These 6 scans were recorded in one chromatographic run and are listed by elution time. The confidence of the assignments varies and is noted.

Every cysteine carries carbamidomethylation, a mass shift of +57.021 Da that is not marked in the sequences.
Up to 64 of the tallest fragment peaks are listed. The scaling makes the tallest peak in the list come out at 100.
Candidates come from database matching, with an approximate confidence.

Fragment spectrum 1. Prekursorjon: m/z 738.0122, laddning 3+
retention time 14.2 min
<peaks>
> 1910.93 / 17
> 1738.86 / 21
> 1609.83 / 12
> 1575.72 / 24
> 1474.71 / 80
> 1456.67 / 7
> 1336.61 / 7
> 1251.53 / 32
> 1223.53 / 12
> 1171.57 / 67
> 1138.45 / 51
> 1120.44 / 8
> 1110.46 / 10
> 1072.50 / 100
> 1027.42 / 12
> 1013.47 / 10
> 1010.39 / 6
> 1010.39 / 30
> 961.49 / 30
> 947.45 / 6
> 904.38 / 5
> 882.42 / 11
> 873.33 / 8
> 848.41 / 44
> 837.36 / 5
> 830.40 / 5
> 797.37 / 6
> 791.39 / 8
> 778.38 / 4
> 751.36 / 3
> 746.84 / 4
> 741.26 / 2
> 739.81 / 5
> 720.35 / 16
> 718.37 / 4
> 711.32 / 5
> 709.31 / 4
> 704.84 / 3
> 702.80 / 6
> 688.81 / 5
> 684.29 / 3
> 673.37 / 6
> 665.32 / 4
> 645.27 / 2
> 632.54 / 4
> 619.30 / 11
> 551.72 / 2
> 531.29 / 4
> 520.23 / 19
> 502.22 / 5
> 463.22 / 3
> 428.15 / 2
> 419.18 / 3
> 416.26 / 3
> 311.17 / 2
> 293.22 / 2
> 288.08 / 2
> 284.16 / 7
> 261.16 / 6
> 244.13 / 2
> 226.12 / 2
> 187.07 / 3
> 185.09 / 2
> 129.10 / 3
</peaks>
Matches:
* [Formyl]-SADGDEGGRHQLIGATVGSDNK, probability 90%
Chemical formula: C88H142N30O37; Stretches of unproven order: S1-A2, G4-D5, G7-R9, S19-D20, N21-K22
Peak labels:
y1-18 129.10
b2 187.07
y2-17 244.13
y2 261.16
internal DGD 288.08
y4 463.22
y5-18 502.22
y5 520.23
y6 619.30
b14-17^2 702.80
b14^2 711.32
y7 720.35
b15^2 746.84
y8 791.39
b16^2 797.37
y9-18 830.40
y9 848.41
b9 873.33
y19-17^2 947.45
y10 961.49
b10 1010.39
y20^2 1013.47
a11 1110.46
b11-18 1120.44
b11 1138.45
a12 1223.53
b12 1251.53
b16-18 1575.72
y16 1609.83
y17 1738.86
y19 1910.93

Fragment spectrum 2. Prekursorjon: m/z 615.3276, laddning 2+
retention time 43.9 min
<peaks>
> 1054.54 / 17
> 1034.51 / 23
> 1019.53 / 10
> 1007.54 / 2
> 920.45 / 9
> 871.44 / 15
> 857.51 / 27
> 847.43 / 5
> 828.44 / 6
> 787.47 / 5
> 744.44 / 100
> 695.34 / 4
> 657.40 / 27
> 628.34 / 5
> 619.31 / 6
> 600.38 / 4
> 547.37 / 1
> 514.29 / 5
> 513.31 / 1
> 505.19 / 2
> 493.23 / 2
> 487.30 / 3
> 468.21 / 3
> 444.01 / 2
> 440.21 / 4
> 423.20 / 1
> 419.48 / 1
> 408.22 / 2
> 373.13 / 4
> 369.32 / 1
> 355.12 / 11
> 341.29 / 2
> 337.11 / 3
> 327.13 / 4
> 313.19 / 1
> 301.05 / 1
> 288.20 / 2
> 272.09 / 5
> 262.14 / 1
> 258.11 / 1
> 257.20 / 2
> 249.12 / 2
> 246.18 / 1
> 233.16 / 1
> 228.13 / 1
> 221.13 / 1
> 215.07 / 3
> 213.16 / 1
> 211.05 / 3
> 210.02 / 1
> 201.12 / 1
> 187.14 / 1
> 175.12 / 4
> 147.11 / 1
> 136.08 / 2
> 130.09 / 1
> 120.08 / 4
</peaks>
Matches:
* [Formyl]-DAGTISGLNVVR, probability 85%
Chemical formula: C51H88N16O19; Stretches of unproven order: D1-A2, N9-V11
Peak labels:
y1 175.12
internal IS 201.12
b2 215.07
internal LN 228.13
b3 272.09
internal NVV 313.19
b4-18 355.12
b4 373.13
b5-18 468.21
y4 487.30
y5 600.38
y6 657.40
y7 744.44
y8 857.51

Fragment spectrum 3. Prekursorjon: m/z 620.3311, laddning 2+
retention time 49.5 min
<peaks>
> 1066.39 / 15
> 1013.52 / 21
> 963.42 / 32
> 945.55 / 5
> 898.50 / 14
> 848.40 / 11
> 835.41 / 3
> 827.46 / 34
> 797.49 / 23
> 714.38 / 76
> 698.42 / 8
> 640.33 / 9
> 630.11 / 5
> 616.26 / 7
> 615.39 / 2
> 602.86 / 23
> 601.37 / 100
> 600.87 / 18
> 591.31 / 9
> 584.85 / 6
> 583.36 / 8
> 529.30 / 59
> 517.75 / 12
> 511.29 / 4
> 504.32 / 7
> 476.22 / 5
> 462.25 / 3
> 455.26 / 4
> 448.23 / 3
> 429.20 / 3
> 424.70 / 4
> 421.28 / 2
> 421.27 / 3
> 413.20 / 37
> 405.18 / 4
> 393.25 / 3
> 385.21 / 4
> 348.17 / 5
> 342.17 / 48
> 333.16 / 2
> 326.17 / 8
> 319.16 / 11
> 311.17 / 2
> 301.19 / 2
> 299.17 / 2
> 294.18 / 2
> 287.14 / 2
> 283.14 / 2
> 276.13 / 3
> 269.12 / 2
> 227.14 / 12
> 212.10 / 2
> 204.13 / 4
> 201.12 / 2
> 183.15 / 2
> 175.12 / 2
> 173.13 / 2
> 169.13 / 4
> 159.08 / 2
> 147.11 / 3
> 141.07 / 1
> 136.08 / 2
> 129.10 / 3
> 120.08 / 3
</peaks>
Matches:
* [Formyl]-VVDALGQPIDGK, probability 90%
Chemical formula: C54H90N14O19; Stretches of unproven order: V1-V2, G6-Q7, P8-I9
Peak labels:
y1-18 129.10
y1 147.11
y2 204.13
b2 227.14
internal GQP 283.14
internal LGQ 299.17
y3 319.16
internal PID 326.17
b3 342.17
a4 385.21
b4 413.20
y5-18 511.29
y5 529.30
y6-17 640.33
y7 714.38
y8 827.46
y9 898.50
y10 1013.52

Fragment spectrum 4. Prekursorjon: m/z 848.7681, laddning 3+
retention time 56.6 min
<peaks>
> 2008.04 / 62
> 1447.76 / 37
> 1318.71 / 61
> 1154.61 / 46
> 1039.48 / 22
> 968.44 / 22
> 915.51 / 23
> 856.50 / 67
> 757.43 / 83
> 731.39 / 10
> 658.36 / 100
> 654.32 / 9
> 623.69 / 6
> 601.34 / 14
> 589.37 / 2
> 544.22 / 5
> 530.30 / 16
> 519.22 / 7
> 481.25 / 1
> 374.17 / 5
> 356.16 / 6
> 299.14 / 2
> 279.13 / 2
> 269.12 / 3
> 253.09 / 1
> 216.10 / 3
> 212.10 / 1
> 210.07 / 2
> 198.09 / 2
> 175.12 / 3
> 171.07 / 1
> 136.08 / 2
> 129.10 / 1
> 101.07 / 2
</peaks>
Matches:
* ASQSYPVIDHQYDAIVVGAGGAGLR, probability 90%
Chemical formula: C112H174N32O36; Stretches of unproven order: A1-S4, Y5-Q11, Y12-I15, G20-L24
Peak labels:
immonium Q 101.07
immonium Y 136.08
y1 175.12
internal SQ-18 198.09
internal SQ 216.10
internal DH 253.09
b3-18 269.12
b4-18 356.16
b4 374.17
b5-18 519.22
y6 530.30
internal DHQY 544.22
y7 601.34
y8 658.36
y9 757.43
y10 856.50
y14 1318.71

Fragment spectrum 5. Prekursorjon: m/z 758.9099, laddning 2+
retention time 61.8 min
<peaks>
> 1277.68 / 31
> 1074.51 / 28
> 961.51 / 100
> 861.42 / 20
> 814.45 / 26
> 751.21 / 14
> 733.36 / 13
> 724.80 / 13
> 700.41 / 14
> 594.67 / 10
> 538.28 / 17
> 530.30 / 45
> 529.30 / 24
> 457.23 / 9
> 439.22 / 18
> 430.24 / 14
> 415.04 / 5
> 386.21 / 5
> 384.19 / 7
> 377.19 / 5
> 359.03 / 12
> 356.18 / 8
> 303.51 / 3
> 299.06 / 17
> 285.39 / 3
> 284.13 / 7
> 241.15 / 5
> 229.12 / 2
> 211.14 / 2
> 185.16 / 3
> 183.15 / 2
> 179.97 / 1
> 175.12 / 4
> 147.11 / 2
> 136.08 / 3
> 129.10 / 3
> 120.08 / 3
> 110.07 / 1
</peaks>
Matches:
* [Formyl]-VIDTVFNAAKPASR, probability 90%
Chemical formula: C67H109N19O21; Stretches of unproven order: V1-I2, A8-K10, P11-S13
Peak labels:
immonium F 120.08
y1 175.12
internal ID 229.12
b2 241.15
b3 356.18
y4 430.24
b4-18 439.22
b4 457.23
b5-18 538.28
y7 700.41
y8 814.45
y9 961.51

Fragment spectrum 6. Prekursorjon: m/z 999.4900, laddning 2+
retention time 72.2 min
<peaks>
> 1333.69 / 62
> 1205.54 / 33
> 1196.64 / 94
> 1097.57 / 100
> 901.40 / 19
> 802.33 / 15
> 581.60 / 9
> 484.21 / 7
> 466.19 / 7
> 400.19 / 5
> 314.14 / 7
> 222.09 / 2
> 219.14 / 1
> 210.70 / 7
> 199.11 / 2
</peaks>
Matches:
* [Formyl]-GLDSTYHVVVNNFYVSR, probability 35%
Peak labels:
b2 199.11
b3 314.14
b5-18 484.21
b8 901.40
y9 1097.57
y10 1196.64
y11 1333.69

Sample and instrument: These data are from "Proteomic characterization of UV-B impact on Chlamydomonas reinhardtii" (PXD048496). The sample originates from Chlamydomonas reinhardtii. Sample details: material: cells, membrane-enriched pellet; treatment: UV-B; time: 16 h; medium: High Salt Medium. Enzymatic digestion was performed using trypsin. Spectrometer: Q Exactive HF.